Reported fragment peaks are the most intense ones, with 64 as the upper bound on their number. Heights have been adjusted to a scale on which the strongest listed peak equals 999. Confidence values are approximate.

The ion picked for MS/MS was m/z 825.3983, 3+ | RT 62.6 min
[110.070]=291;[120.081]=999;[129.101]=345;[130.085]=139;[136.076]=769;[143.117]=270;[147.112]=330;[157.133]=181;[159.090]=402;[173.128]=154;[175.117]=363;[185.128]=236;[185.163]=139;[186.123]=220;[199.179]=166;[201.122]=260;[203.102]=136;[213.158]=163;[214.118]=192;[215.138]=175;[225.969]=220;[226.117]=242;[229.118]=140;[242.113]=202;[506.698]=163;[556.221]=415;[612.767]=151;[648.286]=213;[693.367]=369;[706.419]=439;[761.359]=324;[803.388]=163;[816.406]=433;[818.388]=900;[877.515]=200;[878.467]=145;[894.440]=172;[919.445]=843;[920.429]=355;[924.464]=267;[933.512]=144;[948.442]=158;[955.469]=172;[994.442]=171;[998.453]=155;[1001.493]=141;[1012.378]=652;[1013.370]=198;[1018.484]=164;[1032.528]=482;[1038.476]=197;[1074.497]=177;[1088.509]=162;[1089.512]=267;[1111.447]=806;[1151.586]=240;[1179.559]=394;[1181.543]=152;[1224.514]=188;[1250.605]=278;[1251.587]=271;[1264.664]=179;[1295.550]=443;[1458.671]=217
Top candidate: IHETEDDGDVLAFLTGQEEVEK
Posterior probability: 90%
Modified residues: none
Precursor error: +9.5 ppm
Backbone bonds with an ion: 9 of 21
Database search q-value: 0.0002
Observed mass: 2473.173 Da
Peaks accounted for: {"y1+": 147.112, "y6+": 761.359, "y7+": 818.388, "y8+": 919.445, "y9+": 1032.528, "y10+": 1179.559, "y11+": 1250.605, "b9+": 1012.378, "b9++": 506.698, "b10+": 1111.447, "b10++": 556.221, "b11+": 1224.514, "b11++": 612.767, "b12+": 1295.550, "b12++": 648.286, "y1-H2O+": 129.101, "y1-NH3+": 130.085, "LA-CO internal": 157.133, "LA internal": 185.128, "VL-CO internal": 185.163, "EV-CO internal": 201.122, "VL internal": 213.158, "LT internal": 215.138, "EV internal": 229.118, "immonium H": 110.070, "immonium F": 120.081}

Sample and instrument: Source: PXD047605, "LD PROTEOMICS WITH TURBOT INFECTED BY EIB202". Sample source (organism): Scophthalmus maximus. Conditions of this sample: material: liver lipid droplets; time: 48 hours post-injection; treatment: PBS injection (control). The digest was prepared with trypsin. For these measurements the instrument was Q Exactive HF and fragmentation was done by HCD.